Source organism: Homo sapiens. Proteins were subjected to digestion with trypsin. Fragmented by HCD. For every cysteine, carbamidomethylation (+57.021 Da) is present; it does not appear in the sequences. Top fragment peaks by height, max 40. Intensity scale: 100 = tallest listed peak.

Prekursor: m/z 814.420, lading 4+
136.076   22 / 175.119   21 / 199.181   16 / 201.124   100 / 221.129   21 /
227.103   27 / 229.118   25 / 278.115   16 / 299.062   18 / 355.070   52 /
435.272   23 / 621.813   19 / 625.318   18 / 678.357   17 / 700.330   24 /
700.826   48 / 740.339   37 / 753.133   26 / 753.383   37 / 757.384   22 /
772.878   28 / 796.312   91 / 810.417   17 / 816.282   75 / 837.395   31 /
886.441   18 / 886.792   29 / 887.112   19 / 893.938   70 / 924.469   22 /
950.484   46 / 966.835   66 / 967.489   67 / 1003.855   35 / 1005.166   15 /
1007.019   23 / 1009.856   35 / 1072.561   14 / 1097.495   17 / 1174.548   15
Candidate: DIQGALHSYKEIIIEATKHRNSEEMWR
Estimated probability: 90%
PTMs: none
Molecular formula: C142H224N42O44S
Share of listed intensity explained: 38%
Cleavages seen: 10 of 26
From protein: Exocyst complex component 8 (EXOC8, Q8IYI6)
Taxon: Homo sapiens
Precursor neutral mass: 3253.651 Da
Order taken from the database: D1-I2, G4-L6, H7-Y9, K10-E11, A16-W26
Explained peaks:
immonium Y: 136.076
y1: 175.119
a2: 201.124
b2: 229.118
b11++: 621.813
b12++: 678.357
y18+++: 757.384
y12++: 772.878
y13++: 837.395
y21+++: 886.441
y14++: 893.938
y15++: 950.484
y24+++: 966.835
y16++: 1007.019